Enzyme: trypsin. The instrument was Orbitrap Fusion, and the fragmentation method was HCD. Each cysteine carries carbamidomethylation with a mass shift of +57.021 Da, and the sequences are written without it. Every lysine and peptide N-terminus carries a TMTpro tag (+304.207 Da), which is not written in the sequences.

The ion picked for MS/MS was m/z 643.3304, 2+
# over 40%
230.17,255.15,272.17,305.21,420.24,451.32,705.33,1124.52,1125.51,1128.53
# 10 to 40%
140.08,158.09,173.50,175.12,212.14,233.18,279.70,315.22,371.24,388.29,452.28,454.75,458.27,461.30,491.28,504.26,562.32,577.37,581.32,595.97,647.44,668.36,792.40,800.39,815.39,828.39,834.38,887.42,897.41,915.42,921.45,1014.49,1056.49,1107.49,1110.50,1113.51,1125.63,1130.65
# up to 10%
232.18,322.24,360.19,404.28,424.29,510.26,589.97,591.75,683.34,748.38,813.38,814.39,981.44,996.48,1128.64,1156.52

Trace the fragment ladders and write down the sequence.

The 2+ precursor at m/z 643.3304 corresponds to a neutral mass of 1284.646 Da.

Starting from water plus a proton (19.018), the y series reads from the C-terminus:
y1 175.12: +156.10 = R
y2 272.17: +97.05 = P
y3 371.24: +99.07 = V
y4 458.27: +87.03 = S
y6 705.33: +247.06 = a gap, perhaps C(+57.02) + S
y7 834.38: +129.05 = E
Difference between MH+ and the last y ion: 451.27 = F with the terminal +304.21

Stepping through the b ions from the N-terminus, beginning from a proton (1.007):
b1 452.28: +451.27 = F with the terminal +304.21
b2 581.32: +129.04 = E
b3 668.36: +87.04 = S
b4 828.39: +160.03 = C(+57.02)
b5 915.42: +87.03 = S
b6 1014.49: +99.07 = V
What remains between the final b ion and the whole peptide (MH+, less water)? 253.15 = a gap, perhaps P + R

Calculated mass 1284.646 Da; matched peptide FESCSVPR.

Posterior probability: 99%
Ion assignments: y1-NH3 at 158.09, y1 at 175.12, y2-NH3 at 255.15, y2 at 272.17, tag ion at 305.21, y3 at 371.24, a1 at 424.29, b1 at 452.28, y4 at 458.27, b2 at 581.32, b3 at 668.36, y6 at 705.33, a4 at 800.39, b4 at 828.39, y7 at 834.38, a5 at 887.42, b5-H2O at 897.41, b5 at 915.42, b6-H2O at 996.48, b6 at 1014.49